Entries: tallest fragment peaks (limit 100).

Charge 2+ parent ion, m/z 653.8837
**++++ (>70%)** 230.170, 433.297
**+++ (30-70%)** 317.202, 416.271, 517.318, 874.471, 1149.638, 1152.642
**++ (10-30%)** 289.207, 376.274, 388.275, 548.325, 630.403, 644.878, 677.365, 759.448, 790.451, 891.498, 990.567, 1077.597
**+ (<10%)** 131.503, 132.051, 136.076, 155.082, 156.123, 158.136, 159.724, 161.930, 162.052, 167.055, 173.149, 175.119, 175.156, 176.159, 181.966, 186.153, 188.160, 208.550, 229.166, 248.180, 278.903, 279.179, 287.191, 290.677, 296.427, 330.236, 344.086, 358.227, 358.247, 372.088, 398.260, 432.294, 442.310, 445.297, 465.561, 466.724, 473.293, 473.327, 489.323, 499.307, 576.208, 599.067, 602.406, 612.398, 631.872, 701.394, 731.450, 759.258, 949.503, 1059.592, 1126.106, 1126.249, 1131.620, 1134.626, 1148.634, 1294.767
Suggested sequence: (+229.16)-SVTLEDGK(+229.16) (very strong)
Monoisotopic mass: 1305.7546 Da
Error: -1.3 ppm
Matched intensity: 68%
Cleavages seen: 7 of 7
Protein match: NADP-dependent malic enzyme, mitochondrial (ME3, Q16798)
Protein positions: 473-480
Organism: Homo sapiens
Precursor neutral mass: 1305.753 Da
Residues whose order the peaks leave open: none
Marked peaks: 230.170: whole tag; 289.207: a1+; 317.202: b1+; 376.274: y1+; 388.275: a2+; 398.260: b2-H2O+; 416.271: b2+; 433.297: y2+; 489.323: a3+; 499.307: b3-H2O+; 517.318: b3+; 548.325: y3+; 602.406: a4+; 612.398: b4-H2O+; 630.403: b4+; 644.878: prec-H2O++; 677.365: y4+; 731.450: a5+; 759.448: b5+; 790.451: y5+; 874.471: b6+; 891.498: y6+; 990.567: y7+

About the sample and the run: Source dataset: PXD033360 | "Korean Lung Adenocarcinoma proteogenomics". The biological source of the sample is Homo sapiens. Experimental condition: material: lung tissue; clinical group: never-smoker lung adenocarcinoma without EGFR or ALK alteration; extract: tryptic peptides, high-pH reversed-phase fraction, global proteome; fraction: 11. Protein cleavage by trypsin. Fragment spectra were generated by HCD and measured on Q Exactive.